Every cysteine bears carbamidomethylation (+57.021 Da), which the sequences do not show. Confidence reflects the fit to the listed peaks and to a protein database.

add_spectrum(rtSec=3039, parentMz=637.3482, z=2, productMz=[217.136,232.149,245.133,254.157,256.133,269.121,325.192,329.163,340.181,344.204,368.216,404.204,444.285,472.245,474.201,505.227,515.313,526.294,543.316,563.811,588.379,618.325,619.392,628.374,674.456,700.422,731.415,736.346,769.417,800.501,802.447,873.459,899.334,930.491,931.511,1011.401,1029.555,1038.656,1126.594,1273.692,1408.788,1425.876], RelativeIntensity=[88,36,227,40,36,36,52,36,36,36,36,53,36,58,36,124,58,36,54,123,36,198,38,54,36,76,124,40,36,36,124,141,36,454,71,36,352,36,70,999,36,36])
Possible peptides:
- FPVGAALLTGDGR (very strong)
Molecular formula: C57H92N16O17
Backbone bonds with an ion: 7 of 12
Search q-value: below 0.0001
From protein: Cytidine deaminase (Cda, P56389)
Neutral mass: 1272.682 Da
Residues the ladder does not order: G4-A5, T9-R13
What each peak is: 505.227 [y5] | 618.325 [y6] | 731.415 [y7] | 802.447 [y8] | 930.491 [y10] | 1029.555 [y11] | 563.811 [y12 2+] | 344.204 [b3] | 329.163 [y3-H2O] | 217.136 [a2] | 1273.692 [precursor]

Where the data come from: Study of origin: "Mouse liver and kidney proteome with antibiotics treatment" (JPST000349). Taxon: Mus musculus. The digest was prepared with trypsin. The mass spectrometer was TripleTOF 5600.